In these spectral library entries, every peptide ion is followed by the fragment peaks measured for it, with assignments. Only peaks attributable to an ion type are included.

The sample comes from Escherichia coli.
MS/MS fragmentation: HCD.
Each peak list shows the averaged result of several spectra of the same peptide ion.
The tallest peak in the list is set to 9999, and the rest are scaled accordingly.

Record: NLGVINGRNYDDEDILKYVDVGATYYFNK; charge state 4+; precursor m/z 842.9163
```
- 120.0811 696 "imm(F)"
- 129.1024 3925 "y1-18"
- 136.0759 2292 "imm(Y)"
- 147.1129 629 "y1"
- 200.1396 9999 "a2"
- 211.1077 1867 "b2-17"
- 242.1868 696 "internal LK"
- 261.1560 1090 "y2"
- 285.1559 2942 "b3"
- 408.2242 1149 "y3"
- 571.2876 1257 "y4"
- 734.3516 955 "y5"
- 784.3912 806 "y13^2"
- 835.3967 923 "y6"
- 906.4377 699 "y7"
- 933.4559 1125 "b25^3"
- 963.4568 2585 "y8"
- 995.8107 1511 "y25^3"
- 1047.8418 3701 "y27^3"
- 1177.5491 1389 "y10"
- 1276.6201 1083 "y11"
- 1439.6754 1399 "y12"
```
Conf.: 99%

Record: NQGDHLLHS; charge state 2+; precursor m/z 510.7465
```
- 101.0712 915 "imm(Q)"
- 110.0713 9999 "imm(H)"
- 225.0986 1699 "b2-18"
- 226.0825 1121 "b2-17"
- 243.1093 3672 "b2"
- 310.1152 2049 "internal GDH"
- 338.1827 4841 "y3-18"
- 356.1938 738 "y3"
- 366.1797 660 "internal DHL"
- 423.1996 1916 "internal GDHL"
- 451.2668 629 "y4-18"
- 552.2178 511 "b5"
- 778.3856 806 "b7"
```
Conf.: 99%

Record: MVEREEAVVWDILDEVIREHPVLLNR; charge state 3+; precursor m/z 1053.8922
```
- 228.1357 4016 "internal LN"
- 341.2218 3664 "internal LLN"
- 516.2616 996 "b4"
- 673.4140 1652 "y11^2"
- 711.4571 1623 "y6"
- 737.9327 9999 "y12^2"
- 774.3495 1680 "b6"
- 848.5182 2058 "y7"
- 908.5355 6599 "y15^2"
- 934.1835 2362 "y23^3"
- 944.4585 1080 "b8"
- 977.5469 1363 "y8"
- 1043.5334 1874 "b9"
- 1047.8971 1743 "precursor-18^3"
- 1048.2269 8047 "precursor-17^3"
- 1059.0837 1256 "y17^2"
- 1059.5786 2424 "y17^2+i"
- 1108.6090 5435 "y18^2"
- 1156.5988 2019 "b19^2"
- 1158.1388 1227 "y19^2"
- 1193.6801 2346 "y20^2"
- 1225.1219 1845 "b20^2"
- 1258.1927 1111 "y21^2"
- 1322.7113 1549 "y22^2"
- 1344.6494 6483 "b11"
- 1457.7371 1961 "b12"
- 1493.2878 1693 "b25^2"
- 1685.8351 5815 "b14"
```
Conf.: 99%